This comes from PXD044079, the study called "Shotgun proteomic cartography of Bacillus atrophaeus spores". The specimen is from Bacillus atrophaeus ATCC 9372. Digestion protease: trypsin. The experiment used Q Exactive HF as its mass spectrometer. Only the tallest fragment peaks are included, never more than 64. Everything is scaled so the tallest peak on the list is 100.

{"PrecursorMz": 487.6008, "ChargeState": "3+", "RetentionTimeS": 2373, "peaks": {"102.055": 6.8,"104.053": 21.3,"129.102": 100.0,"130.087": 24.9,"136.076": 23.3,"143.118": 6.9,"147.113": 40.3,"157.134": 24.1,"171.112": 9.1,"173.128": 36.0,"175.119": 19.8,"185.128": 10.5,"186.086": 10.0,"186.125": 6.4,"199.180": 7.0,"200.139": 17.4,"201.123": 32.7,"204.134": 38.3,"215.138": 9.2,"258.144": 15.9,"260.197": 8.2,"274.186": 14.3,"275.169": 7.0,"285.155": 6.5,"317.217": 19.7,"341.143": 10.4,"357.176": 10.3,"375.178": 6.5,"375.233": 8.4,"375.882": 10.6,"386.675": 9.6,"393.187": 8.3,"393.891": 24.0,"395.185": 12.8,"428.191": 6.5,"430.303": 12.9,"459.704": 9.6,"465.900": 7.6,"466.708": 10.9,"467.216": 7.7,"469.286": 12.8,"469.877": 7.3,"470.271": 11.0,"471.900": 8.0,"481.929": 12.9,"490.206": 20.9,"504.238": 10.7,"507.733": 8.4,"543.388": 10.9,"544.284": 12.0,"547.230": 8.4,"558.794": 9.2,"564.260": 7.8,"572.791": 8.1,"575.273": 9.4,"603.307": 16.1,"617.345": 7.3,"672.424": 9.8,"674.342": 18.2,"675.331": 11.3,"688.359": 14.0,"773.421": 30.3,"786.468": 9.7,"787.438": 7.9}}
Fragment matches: y1 +K 147.113; y2 +G 204.134; y3 +L 317.217; y4 +L 430.303; y5 +L 543.388; y6 +E 672.424; y7 +N 786.468; b3 +MSR 375.178; b4 +N(+0.98) 490.206; b5 +G 547.230; b6 +K 675.331; b7^2 +N 395.185; b8^2 +E 459.704; b10^2 +LL 572.791; y1-18 129.102; y1-17 130.087; y2-18 186.125; b3-18 357.176; b7-17^2 386.675; b9-17^2 507.733; precursor-17^3 481.929; immonium E 102.055; immonium M 104.053
Interpretation: MSRN(+0.98)GKNELLLGK
Conf.: 98%
PTMs: deamidation on N4 | Mass error: -0.8 ppm | Bonds covered: 10 of 12 | Taxon: Bacillus atrophaeus | Order taken from the database: M1-R3